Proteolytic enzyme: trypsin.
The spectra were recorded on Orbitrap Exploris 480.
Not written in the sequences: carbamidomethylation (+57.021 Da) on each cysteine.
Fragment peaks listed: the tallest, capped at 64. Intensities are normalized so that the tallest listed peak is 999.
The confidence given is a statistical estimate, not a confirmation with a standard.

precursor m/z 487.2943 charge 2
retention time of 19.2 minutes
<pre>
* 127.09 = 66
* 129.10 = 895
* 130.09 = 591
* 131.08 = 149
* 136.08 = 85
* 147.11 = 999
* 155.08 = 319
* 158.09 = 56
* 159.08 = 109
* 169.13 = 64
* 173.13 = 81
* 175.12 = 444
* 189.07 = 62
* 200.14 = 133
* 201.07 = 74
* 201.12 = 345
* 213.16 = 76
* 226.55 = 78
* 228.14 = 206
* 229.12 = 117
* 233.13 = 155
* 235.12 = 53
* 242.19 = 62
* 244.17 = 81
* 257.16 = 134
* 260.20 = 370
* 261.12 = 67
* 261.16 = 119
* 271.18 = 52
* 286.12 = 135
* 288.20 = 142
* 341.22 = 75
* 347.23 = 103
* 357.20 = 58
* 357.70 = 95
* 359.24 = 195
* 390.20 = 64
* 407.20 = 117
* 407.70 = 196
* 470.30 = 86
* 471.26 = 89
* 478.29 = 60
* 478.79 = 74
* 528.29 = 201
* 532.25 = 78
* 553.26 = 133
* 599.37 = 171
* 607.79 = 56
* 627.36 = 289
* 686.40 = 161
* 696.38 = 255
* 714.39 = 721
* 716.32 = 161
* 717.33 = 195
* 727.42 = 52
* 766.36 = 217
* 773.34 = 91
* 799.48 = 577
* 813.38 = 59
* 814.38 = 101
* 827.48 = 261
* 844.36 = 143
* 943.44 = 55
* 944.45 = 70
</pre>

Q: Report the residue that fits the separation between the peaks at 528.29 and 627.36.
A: Subtraction gives 99.07, which matches the residue mass of valine (V) (99.07).

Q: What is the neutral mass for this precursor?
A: Multiplying (m/z − 1.00728) by 2 gives a neutral mass of 972.574 Da.

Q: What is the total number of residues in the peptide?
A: It has 9 residues.

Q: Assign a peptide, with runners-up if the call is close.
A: RINSGVSIK (0.99)

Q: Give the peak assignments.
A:
- y1-H2O, 129.10
- y1-NH3, 130.09
- y1, 147.11
- int SI-CO, 173.13
- int IN-CO, 200.14
- int SI, 201.12
- int IN, 228.14
- y2-H2O, 242.19
- y2, 260.20
- y3, 347.23
- b7++, 357.70
- p-H2O++, 478.29
- p-NH3++, 478.79
- b5, 528.29
- a6, 599.37
- b6, 627.36
- a7, 686.40
- b7-H2O, 696.38
- b7, 714.39

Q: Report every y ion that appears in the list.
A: y1, y2 and y3.